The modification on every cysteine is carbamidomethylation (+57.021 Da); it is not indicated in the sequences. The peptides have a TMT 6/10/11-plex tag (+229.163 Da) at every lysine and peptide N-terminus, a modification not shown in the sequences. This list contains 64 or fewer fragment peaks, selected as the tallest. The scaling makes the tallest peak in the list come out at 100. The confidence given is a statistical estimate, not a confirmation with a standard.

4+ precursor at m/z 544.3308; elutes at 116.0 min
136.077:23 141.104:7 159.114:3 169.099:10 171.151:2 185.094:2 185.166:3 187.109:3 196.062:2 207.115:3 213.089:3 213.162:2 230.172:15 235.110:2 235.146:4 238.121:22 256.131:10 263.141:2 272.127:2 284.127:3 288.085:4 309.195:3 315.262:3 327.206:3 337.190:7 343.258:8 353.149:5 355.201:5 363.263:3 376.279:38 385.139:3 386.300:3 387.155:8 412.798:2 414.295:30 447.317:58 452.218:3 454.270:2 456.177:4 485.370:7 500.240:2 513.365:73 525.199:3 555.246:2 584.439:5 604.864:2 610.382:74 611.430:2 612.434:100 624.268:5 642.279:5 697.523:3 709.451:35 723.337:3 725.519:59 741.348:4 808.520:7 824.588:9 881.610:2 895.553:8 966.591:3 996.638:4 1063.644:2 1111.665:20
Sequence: LAVVLVGDDPASVVYAK, almost certain
Molecular formula: C95[13C]8H170N20[15N]2O28 | Calculated monoisotopic mass: 2173.2764 Da | Precursor mass error: +8.1 ppm | Share of listed intensity explained: 92% | Bond coverage: 16 of 16 | Protein's organism: Desulfitobacterium hafniense | Precursor neutral mass: 2173.294 Da
Ion assignments:
136.077 23 imm(Y)
141.104 7 int PA-CO
159.114 3 int SV-CO
169.099 10 int PA
171.151 2 ?
185.094 2 int DP-CO
185.166 3 int VL-CO
187.109 3 int SV
196.062 2 ?
207.115 3 int YA-CO
213.089 3 int DP
213.162 2 int VL
230.172 15 intact tag
235.110 2 int YA
235.146 4 int VY-CO
238.121 22 int PAS-H2O
256.131 10 int PAS
263.141 2 int VY
272.127 2 int VGD
284.127 3 int DPA
288.085 4 int GDD
309.195 3 ?
315.262 3 a(1)+
327.206 3 ?
337.190 7 ?
343.258 8 b(1)+
353.149 5 ?
355.201 5 int PASV
363.263 3 ?
376.279 38 y(1)+
385.139 3 int GDDP
386.300 3 a(2)+
387.155 8 int VGDD
412.798 2 ?
414.295 30 b(2)+
447.317 58 y(2)+
452.218 3 ?
454.270 2 int PASVV
456.177 4 ?
485.370 7 a(3)+
500.240 2 ?
513.365 73 b(3)+
525.199 3 ?
555.246 2 ?
584.439 5 a(4)+
604.864 2 ?
610.382 74 y(3)+
611.430 2 ?
612.434 100 b(4)+
624.268 5 ?
642.279 5 ?
697.523 3 a(5)+
709.451 35 y(4)+
723.337 3 ?
725.519 59 b(5)+
741.348 4 ?
808.520 7 y(5)+
824.588 9 b(6)+
881.610 2 b(7)+
895.553 8 y(6)+
966.591 3 y(7)+
996.638 4 b(8)+
1063.644 2 y(8)+
1111.665 20 b(9)+

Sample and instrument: Derived from Desulfitobacterium hafniense DCB-2. Sample conditions: strain: DCB-2; material: cells; extract: OFF-Gel peptide fraction; fraction: 01. Digest: trypsin. Peptides were fragmented with HCD and the spectra were recorded on Orbitrap Fusion Lumos.